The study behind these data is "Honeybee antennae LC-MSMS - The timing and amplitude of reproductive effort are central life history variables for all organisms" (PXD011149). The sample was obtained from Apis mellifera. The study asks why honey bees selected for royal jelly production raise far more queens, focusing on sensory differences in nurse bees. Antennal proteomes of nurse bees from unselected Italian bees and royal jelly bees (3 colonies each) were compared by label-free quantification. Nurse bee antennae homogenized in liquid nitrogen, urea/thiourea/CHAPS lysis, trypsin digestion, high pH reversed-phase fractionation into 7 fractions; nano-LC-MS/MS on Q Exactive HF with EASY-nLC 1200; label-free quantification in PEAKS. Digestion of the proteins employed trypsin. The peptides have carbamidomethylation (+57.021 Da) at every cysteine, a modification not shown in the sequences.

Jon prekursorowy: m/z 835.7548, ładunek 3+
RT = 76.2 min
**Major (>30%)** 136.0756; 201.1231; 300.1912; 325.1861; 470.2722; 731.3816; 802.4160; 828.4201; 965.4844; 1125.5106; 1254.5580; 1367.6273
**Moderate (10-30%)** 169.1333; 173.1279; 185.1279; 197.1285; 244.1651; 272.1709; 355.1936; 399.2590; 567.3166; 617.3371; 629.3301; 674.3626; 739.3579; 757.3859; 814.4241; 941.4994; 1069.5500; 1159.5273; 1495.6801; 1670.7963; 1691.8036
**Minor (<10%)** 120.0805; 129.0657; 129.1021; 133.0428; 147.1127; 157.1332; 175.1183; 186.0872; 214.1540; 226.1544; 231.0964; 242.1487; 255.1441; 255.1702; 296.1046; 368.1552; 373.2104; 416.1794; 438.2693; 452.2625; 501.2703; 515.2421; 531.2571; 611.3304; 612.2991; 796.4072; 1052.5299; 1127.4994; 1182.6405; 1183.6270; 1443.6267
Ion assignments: y7 (731.3816), y8 (802.4160), immonium Y (136.0756), b2 (201.1231), y10 (1125.5106), y9 (965.4844), b3 (300.1912), y4 (470.2722), y11 (1254.5580), int QPV (325.1861), y12 (1367.6273), y6 (674.3626), a2 (173.1279), y13 (1495.6801), y15 (1691.8036), y2 (272.1709), b8 (814.4241), b4 (399.2590), int PV-CO (169.1333), y13-H2O^2+ (739.3579), int PV (197.1285), y5 (617.3371), int QL (242.1487), b6-H2O (611.3304), y2-NH3 (255.1441), int GQ (186.0872), int TE (231.0964), immonium C(cam) (133.0428), y1 (175.1183), int QL-CO (214.1540), int TEGQ (416.1794), int PVQL (438.2693), b8-H2O (796.4072), immonium F (120.0805), y4-H2O (452.2625), int AG (129.0657)
Candidate: SLVVTEGQPVQLECYAGGFPTPR
How sure: 0.99
Close rivals: nothing close
Mods: only the fixed ones
Precursor mass error: +2.2 ppm
Intensity explained: 71%
Cleavages seen: 16 of 22
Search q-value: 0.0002
Source protein: Lachesin isoform X1 (414035, A0A7M7R7G1)
Residues: 141-163
Taxon: Apis mellifera
Neutral mass: 2504.243 Da
Residues whose order the peaks leave open: S1-L2, T5-Q8, P9-V10, P20-T21